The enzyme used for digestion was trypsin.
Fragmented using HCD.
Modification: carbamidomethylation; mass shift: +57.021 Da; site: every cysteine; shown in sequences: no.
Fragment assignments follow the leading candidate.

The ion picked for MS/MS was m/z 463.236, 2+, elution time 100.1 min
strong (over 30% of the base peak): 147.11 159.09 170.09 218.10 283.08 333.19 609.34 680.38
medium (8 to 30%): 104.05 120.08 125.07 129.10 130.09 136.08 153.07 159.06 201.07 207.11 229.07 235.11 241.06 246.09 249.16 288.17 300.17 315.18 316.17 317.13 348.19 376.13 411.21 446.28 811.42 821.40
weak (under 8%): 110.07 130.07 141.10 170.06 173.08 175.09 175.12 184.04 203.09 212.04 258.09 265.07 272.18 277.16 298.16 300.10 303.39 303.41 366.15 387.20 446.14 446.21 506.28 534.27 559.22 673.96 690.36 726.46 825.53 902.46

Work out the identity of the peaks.
y1+ at 147.11, y2+ at 333.19, y3+ at 446.28, y4+ at 609.34, y5+ at 680.38, y6+ at 811.42, b2+ at 246.09, b3+ at 317.13, y1-H2O+ at 129.10, y1-NH3+ at 130.09, y2-H2O+ at 315.18, y2-NH3+ at 316.17, b2-NH3+ at 229.07, b3-NH3+ at 300.10, a2+ at 218.10, int MA-CO at 175.09, int MA at 203.09, int AY-CO at 207.11, int AY at 235.11, int YL-CO at 249.16, int LW-CO at 272.18, int YL at 277.16, int LW at 300.17, int AYL at 348.19, int MAY at 366.15, int AYLW at 534.27, imm M at 104.05, imm Y at 136.08, imm W at 159.09

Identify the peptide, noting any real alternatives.
1. NMAYLWK (near certain)

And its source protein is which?
Pyruvate dehydrogenase E1 component subunit alpha (Pdha1, Q7KVX1), residues 257 to 263; the same sequence is also encoded elsewhere (other genes: 1).